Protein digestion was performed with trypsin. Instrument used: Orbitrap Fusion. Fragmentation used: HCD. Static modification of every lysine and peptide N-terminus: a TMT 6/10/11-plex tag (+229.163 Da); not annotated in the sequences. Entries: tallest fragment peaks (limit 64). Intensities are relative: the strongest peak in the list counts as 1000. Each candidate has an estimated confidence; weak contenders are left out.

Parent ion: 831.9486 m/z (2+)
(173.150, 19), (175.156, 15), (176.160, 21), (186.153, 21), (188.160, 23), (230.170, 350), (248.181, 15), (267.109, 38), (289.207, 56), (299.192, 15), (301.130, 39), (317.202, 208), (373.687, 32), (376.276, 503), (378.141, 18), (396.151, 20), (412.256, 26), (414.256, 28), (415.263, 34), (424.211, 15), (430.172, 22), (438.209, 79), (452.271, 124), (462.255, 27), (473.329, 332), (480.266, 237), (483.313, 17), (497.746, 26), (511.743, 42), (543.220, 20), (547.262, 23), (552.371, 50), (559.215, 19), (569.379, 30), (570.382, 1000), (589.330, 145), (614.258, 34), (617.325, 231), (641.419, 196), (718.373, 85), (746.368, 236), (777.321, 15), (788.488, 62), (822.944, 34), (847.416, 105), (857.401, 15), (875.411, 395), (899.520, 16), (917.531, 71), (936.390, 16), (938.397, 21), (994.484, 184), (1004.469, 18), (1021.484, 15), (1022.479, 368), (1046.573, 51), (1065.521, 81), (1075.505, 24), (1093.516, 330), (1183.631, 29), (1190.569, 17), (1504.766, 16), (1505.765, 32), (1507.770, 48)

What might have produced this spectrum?
SYHEEFAPPK
P(correct): 0.99

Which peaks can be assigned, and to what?
376.276 = y1, 473.329 = y2, 570.382 = y3, 641.419 = y4, 788.488 = y5, 917.531 = y6, 1046.573 = y7, 1183.631 = y8, 317.202 = b1, 480.266 = b2, 617.325 = b3, 746.368 = b4, 875.411 = b5, 438.209 = b5++, 1022.479 = b6, 511.743 = b6++, 1093.516 = b7, 547.262 = b7++, 1190.569 = b8, 552.371 = y3-H2O, 899.520 = y6-H2O, 462.255 = b2-H2O, 857.401 = b5-H2O, 1004.469 = b6-H2O, 1075.505 = b7-H2O, 289.207 = a1, 452.271 = a2, 589.330 = a3, 718.373 = a4, 847.416 = a5, 994.484 = a6, 1065.521 = a7, 822.944 = prec-H2O++, 267.109 = internal HE, 301.130 = internal YH, 378.141 = internal HEE-H2O, 396.151 = internal HEE, 430.172 = internal YHE, 543.220 = internal HEEF, 559.215 = internal YHEE, 230.170 = tag ion

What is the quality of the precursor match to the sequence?
The theoretical m/z is 831.9482, which gives an error of +0.4 ppm.

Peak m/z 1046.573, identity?
It is y7 at m/z 1046.573: the last 7 residues (EEFAPPK), charge 1+.

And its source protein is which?
Adenylate kinase 2 (Ak2, Q9U915), residues 154 to 163.